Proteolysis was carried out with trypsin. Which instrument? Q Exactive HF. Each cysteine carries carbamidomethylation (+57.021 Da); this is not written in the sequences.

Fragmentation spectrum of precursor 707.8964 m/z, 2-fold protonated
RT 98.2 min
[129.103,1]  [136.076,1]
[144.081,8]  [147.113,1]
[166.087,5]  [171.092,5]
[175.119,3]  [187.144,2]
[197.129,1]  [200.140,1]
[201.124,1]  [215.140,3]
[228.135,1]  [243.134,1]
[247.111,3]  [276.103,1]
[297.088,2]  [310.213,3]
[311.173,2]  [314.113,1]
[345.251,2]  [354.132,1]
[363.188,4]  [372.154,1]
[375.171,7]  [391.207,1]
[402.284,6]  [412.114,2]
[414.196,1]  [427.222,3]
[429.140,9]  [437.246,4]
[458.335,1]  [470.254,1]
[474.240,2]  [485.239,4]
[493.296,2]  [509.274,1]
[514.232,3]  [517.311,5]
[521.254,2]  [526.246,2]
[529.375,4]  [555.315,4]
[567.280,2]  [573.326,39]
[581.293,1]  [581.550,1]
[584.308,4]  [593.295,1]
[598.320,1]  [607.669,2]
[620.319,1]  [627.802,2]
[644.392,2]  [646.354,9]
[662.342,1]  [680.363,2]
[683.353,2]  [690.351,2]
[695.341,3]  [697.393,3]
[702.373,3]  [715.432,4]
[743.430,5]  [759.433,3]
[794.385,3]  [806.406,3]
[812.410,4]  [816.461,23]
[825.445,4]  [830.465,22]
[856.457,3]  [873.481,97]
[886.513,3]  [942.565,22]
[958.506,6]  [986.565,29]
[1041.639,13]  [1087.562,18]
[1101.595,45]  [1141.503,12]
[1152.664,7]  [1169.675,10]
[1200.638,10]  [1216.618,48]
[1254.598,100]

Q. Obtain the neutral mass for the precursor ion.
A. 1413.778 Da, where the mass equals 2 times (m/z − 1.00728).

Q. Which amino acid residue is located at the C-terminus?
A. Lysine, symbol K.

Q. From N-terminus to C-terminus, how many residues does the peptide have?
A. 13 amino acid residues.

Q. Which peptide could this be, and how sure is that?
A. LTIEQSGIPLTDK (0.99)

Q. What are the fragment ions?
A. 129.103 [y1-H2O], 147.113 [y1], 187.144 [a2], 197.129 [b2-H2O], 215.140 [b2], 310.213 [b3-H2O], 363.188 [y3], 555.315 [y5-H2O], 573.326 [y5], 743.430 [y7], 825.445 [b8-NH3], 830.465 [y8], 1087.562 [y10], 1200.638 [y11]
Further peaks fit a co-eluting peptide: VM[Oxidation]QVLNADAIVVK (2+), giving 247.111 [b2], 345.251 [y3], 375.171 [b3], 458.335 [y4], 474.240 [b4], 529.375 [y5], 715.432 [y7], 942.565 [y9], 1041.639 [y10]